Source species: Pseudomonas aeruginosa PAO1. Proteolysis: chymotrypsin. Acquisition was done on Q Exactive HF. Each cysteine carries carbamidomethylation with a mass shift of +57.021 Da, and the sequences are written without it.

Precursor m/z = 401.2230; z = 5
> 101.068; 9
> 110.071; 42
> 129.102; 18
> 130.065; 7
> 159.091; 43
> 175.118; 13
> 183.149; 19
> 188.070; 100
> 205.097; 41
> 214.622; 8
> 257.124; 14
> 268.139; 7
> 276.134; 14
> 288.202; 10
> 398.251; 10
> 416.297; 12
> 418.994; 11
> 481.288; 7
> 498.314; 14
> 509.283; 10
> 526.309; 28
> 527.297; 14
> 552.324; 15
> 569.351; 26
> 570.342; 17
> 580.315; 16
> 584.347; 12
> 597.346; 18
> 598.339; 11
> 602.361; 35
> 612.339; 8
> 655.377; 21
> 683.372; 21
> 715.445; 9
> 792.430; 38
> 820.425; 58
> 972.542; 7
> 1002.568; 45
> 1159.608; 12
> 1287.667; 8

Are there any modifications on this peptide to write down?
Nope.

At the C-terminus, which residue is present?
R (arginine).

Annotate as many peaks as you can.
110.071 imm(H), 175.118 y1, 257.124 internal-NAA, 288.202 y2, 416.297 y3, 580.315 b10++, 584.347 y5-H2O, 602.361 y5, 612.339 b5, 655.377 a6, 683.372 b6, 715.445 y6, 792.430 a7, 820.425 b7, 972.542 y8, 1159.608 b10, 1287.667 b11

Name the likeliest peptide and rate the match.
RRNNAAHPIEQIGEKLR
How sure: probable
Lower-ranked matches: none found